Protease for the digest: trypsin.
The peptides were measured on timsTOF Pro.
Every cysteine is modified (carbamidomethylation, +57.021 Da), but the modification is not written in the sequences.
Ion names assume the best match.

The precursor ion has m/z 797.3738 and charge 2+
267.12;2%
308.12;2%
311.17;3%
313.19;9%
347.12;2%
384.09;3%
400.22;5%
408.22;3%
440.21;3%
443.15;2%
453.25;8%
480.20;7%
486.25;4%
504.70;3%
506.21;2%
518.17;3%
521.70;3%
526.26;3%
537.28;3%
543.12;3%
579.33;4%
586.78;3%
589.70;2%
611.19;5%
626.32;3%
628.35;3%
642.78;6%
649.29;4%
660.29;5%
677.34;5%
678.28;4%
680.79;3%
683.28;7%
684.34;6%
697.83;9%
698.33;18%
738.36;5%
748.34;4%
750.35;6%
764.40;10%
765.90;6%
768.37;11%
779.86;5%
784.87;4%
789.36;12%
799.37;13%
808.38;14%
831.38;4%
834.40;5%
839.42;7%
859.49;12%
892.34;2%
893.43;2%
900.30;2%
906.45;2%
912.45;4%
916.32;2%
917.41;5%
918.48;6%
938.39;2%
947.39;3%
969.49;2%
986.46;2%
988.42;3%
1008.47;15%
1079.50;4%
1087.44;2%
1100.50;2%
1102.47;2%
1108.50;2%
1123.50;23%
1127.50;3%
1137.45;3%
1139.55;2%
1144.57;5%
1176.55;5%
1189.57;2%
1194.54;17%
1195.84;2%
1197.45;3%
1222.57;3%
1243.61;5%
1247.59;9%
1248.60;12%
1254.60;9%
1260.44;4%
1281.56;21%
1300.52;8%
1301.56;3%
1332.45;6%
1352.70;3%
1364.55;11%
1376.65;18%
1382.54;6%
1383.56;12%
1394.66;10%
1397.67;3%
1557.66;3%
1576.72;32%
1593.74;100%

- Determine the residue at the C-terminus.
  Arginine [R].

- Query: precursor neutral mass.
  Neutral mass = 2 × (m/z − 1.00728) = 1592.733 Da.

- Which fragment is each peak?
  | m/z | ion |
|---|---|
| 579.33 | y5 |
| 764.40 | y7 +NA |
| 1008.47 | y9 +DE |
| 1123.50 | y10 +D |
| 1194.54 | y11 +A |
| 1281.56 | y12 +S |
| 1394.66 | y13 +L |
| 697.83 | y13++ |
| 313.19 | b3 +AQL |
| 400.22 | b4 +S |
| 1102.47 | b11 |
| 1376.65 | y13-H2O |
| 453.25 | b5-H2O |
| 1593.74 | precursor |

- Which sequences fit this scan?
  AQLSADDENASFAVR
Match confidence: 99%

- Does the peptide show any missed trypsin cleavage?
  Missed cleavages: none.

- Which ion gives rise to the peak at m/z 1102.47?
  The peak at m/z 1102.47 is assigned to b11, which represents the first 11 residues (AQLSADDENAS), charge 1+.

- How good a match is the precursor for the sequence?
  That is an error of -6.3 ppm, since the calculated m/z is 797.3788.